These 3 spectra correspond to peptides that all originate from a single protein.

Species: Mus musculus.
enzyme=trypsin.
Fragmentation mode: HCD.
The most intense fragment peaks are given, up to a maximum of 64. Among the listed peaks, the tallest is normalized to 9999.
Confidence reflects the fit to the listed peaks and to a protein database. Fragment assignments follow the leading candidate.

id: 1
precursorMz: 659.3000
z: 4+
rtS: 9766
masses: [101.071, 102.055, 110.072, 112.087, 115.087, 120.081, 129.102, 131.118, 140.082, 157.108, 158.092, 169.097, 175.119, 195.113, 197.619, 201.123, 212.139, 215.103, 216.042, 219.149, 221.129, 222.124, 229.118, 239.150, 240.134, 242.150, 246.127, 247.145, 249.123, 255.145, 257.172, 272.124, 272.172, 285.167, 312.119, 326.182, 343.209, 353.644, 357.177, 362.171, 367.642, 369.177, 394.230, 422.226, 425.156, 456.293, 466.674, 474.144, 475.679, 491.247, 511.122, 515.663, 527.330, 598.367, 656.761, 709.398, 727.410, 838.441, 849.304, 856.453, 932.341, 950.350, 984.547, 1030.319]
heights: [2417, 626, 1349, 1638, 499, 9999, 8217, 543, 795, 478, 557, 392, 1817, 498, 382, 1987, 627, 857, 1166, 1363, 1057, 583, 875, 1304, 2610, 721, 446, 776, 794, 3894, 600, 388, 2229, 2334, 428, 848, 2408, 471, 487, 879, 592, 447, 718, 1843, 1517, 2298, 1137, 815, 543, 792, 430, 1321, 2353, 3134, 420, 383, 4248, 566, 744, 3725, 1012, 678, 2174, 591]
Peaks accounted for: 175.12 y1 +R; 272.17 y2 +P; 343.21 y3 +A; 456.29 y4 +L; 527.33 y5 +A; 598.37 y6 +A; 727.41 y7 +E; 856.45 y8 +E; 984.55 y9 +K; 285.17 b2 +RQ; 422.23 b3 +H; 474.14 b6++ +S[Phospho]Y[Phospho]D; 157.11 y1-H2O; 158.09 y1-NH3; 255.15 y2-NH3; 326.18 y3-NH3; 709.40 y7-H2O; 838.44 y8-H2O; 491.25 b4-H3PO4; 246.13 b4-H3PO4++; 367.64 b5-H3PO4++; 849.30 b6-H3PO4; 425.16 b6-H3PO4++; 950.35 b7-H3PO4; 1030.32 b7-H2O; 475.68 b7-H3PO4++; 515.66 b7-H2O++; 257.17 a2; 394.23 a3; 169.10 int AP; 201.12 int DL-CO; 215.10 int VD; 219.15 int FV-CO; 221.13 int TF-CO; 229.12 int DL; 242.15 int LQ; 247.15 int FV; 249.12 int TF; 272.12 int EAA; 357.18 int DLQ; 362.17 int FVD; 101.07 immonium Q; 102.06 immonium E; 110.07 immonium H; 112.09 immonium R-NH3; 120.08 immonium F; 216.04 immonium Y(ph)
Potential peptides: {"RQHS[Phospho]Y[Phospho]DTFVDLQKEEAALAPR": 0.99}

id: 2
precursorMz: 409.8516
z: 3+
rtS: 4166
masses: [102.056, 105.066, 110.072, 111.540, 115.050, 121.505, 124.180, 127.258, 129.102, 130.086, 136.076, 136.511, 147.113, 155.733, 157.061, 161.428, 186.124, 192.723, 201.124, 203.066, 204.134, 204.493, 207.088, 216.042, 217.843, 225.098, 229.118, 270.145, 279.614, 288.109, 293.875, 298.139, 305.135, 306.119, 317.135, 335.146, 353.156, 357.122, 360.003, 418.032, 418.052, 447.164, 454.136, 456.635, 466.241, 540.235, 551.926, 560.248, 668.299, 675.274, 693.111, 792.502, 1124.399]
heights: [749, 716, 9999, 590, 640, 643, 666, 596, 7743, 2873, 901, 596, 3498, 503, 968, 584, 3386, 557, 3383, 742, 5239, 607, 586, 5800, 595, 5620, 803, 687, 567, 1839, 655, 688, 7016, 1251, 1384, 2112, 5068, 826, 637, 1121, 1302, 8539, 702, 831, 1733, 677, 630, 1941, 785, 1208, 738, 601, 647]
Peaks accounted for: 147.11 y1 +K; 204.13 y2 +G; 447.16 y3 +Y[Phospho]; 560.25 y4 +L; 675.27 y5 +D; 225.10 b2 +HS; 353.16 b3 +Q; 466.24 b4 +L; 668.30 b6 +SD; 129.10 y1-H2O; 130.09 y1-NH3; 186.12 y2-H2O; 207.09 b2-H2O; 335.15 b3-H2O; 201.12 int LS; 203.07 int SD; 229.12 int DL; 357.12 int LY[Phospho]; 110.07 immonium H; 136.08 immonium Y; 216.04 immonium Y(ph)
Potential peptides: {"HSQLSDLY[Phospho]GK": 0.99}

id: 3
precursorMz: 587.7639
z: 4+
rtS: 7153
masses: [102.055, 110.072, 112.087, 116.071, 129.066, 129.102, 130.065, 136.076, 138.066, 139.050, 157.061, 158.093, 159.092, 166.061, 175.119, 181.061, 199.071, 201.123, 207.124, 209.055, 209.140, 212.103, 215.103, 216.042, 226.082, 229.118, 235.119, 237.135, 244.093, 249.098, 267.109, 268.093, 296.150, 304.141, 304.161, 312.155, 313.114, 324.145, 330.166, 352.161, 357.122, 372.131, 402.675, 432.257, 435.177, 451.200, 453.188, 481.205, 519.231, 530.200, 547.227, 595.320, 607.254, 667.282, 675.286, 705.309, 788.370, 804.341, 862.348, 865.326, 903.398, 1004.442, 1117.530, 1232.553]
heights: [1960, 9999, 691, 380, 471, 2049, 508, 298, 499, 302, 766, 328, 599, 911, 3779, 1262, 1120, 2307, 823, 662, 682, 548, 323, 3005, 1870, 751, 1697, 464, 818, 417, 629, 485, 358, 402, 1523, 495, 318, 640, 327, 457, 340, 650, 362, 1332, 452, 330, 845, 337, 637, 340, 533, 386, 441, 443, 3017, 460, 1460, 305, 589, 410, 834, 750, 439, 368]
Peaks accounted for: 175.12 y1 +R; 304.16 y2 +E; 432.26 y3 +K; 675.29 y4 +Y[Phospho]; 788.37 y5 +I; 903.40 y6 +D; 1004.44 y7 +T; 1117.53 y8 +L; 1232.55 y9 +D; 244.09 b2 +EN; 158.09 y1-NH3; 226.08 b2-H2O; 313.11 b3-H2O; 547.23 b5-H2O; 862.35 b7-H2O; 607.25 b10-H2O++; 102.06 a1; 201.12 int DL-CO; 207.12 int PH-CO; 209.14 int HV-CO; 215.10 int VD; 229.12 int DL; 235.12 int PH; 237.14 int HV; 249.10 int EH-H2O; 267.11 int EH; 296.15 int HW-CO; 312.16 int DLT-H2O; 324.15 int HW; 330.17 int DLT; 352.16 int HVD; 357.12 int IY[Phospho]; 372.13 int Y[Phospho]K; 435.18 int HWE-H2O; 453.19 int HWE; 481.21 int EHVD; 110.07 immonium H; 112.09 immonium R-NH3; 136.08 immonium Y; 159.09 immonium W; 216.04 immonium Y(ph)
Potential peptides: {"ENSPHWEHVDLTDIY[Phospho]KER": 0.99}

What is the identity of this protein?
Glutamate receptor ionotropic, NMDA 2B (Grin2b, Q01097).

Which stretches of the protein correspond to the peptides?
HSQLSDLYGK (1032-1041), ENSPHWEHVDLTDIYKER (1141-1158), RQHSYDTFVDLQKEEAALAPR (1300-1320).

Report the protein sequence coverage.
Covered: 49 of 1482 residues = 3%.